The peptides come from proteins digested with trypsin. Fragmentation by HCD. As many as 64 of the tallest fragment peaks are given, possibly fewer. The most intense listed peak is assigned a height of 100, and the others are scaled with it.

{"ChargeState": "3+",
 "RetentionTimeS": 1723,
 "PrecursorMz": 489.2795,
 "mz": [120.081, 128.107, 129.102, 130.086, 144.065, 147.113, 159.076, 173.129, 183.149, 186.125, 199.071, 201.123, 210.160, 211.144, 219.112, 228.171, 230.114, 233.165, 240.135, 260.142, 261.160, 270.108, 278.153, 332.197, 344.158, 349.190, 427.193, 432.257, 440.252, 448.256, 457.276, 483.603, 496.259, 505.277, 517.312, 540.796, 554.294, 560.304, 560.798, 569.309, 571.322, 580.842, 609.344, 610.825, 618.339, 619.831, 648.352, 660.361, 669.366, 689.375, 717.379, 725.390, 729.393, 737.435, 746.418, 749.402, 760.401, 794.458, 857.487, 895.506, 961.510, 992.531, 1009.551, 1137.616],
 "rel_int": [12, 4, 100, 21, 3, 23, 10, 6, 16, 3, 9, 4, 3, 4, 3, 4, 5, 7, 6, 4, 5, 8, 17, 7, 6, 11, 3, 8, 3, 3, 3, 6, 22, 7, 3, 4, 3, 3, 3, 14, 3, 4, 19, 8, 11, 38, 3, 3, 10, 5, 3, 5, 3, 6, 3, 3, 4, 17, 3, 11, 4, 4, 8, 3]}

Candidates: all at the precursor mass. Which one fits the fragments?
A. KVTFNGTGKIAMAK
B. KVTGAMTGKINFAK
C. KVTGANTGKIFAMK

Option C, KVTGANTGKIFAMK. Match counts for b and y ions: 8 for A, 13 for B and 22 for C.

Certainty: 99%
Annotation:
imm F: 120.08
y1-H2O: 129.10
y1-NH3: 130.09
y1: 147.11
int. TG: 159.08
int. VT-CO: 173.13
int. GK: 186.13
int. VT: 201.12
b2-H2O: 210.16
b2-NH3: 211.14
int. FA: 219.11
b2: 228.17
int. TGA: 230.11
int. IF-CO: 233.17
y2-H2O: 260.14
int. IF: 261.16
y2: 278.15
int. IFA: 332.20
int. TGAN: 344.16
y3: 349.19
b5-NH3: 440.25
y8++: 448.26
b5: 457.28
prec-NH3+++: 483.60
y4: 496.26
y9++: 505.28
y10++: 540.80
b6-NH3: 554.29
y11-H2O++: 560.30
y11-NH3++: 560.80
y11++: 569.31
b6: 571.32
y5: 609.34
y12-H2O++: 610.83
y12++: 619.83
b13++: 660.36
y13++: 669.37
b8: 729.39
y6: 737.44
y7: 794.46
b9: 857.49
y8: 895.51
y9-NH3: 992.53
y9: 1009.55
y11: 1137.62